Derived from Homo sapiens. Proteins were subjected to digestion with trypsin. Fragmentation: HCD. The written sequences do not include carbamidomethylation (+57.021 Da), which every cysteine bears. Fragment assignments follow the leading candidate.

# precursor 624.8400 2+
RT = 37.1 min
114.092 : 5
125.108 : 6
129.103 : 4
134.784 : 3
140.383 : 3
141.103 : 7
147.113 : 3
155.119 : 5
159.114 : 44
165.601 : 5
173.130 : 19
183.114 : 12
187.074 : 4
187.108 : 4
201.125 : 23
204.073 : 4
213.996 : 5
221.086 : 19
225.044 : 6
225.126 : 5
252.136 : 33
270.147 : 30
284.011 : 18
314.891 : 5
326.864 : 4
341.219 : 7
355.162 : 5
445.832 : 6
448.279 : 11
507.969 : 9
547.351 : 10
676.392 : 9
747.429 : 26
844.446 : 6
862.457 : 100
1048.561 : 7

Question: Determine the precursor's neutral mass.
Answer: 1247.665 Da, calculated as (m/z − 1.00728) × 2.

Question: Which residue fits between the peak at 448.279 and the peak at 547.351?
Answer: The separation is 99.072, consistent with valine (V) at residue mass 99.068.

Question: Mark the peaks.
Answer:
mz,ion
147.113,y1
448.279,y4
547.351,y5
676.392,y6
747.429,y7
862.457,y8
1048.561,y10
201.125,b2
129.103,y1-H2O
844.446,y8-H2O
183.114,b2-H2O
270.147,b3-H2O
173.130,a2
159.114,int. SV-CO
187.074,int. N(+0.98)A
187.108,int. SV

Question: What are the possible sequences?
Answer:
#1 LSSVN(+0.98)AEVSTLK (almost certain)

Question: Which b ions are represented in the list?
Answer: b2.

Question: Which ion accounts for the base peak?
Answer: m/z 862.457 corresponds to y8, i.e. the last 8 residues (NAEVSTLK), charge 1+.